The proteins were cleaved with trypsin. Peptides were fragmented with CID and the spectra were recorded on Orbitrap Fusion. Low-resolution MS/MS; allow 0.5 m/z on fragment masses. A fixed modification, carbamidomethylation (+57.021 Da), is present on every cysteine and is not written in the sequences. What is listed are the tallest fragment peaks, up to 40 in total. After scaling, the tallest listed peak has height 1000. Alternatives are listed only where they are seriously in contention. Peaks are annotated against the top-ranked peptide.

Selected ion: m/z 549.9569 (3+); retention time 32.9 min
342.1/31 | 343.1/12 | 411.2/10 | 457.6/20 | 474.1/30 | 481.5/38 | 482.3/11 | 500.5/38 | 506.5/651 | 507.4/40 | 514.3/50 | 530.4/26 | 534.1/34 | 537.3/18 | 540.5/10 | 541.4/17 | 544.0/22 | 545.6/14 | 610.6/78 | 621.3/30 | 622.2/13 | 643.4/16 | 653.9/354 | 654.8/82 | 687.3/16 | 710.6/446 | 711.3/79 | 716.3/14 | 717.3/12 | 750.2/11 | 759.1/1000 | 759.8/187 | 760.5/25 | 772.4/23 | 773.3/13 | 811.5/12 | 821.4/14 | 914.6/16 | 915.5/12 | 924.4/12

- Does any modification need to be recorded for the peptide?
  No modifications to list.

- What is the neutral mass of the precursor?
  (m/z − 1.00728) × 3 = 1646.849 Da.

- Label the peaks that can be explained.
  {"y13^2": 759.1, "y13^3": 506.5, "y12^2": 710.6, "y11^2": 653.9, "y10^2": 610.6, "b9^2": 514.3, "y8^2": 481.5, "b3": 342.1, "y5": 621.3, "y12^3": 474.1, "p-18^3": 544.0, "y5 M+1": 622.2}

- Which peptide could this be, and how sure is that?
  1) MPLSEEAIRPYVSR [99%]

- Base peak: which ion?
  The signal at m/z 759.1 is annotated y13^2: the last 13 residues (PLSEEAIRPYVSR), charge 2+.

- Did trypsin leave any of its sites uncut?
  No, none.

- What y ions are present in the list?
  y5, y8, y10, y11, y12 and y13.

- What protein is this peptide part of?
  Collagen alpha-4(IV) chain (COL4A4, P53420), residues 1552 to 1565.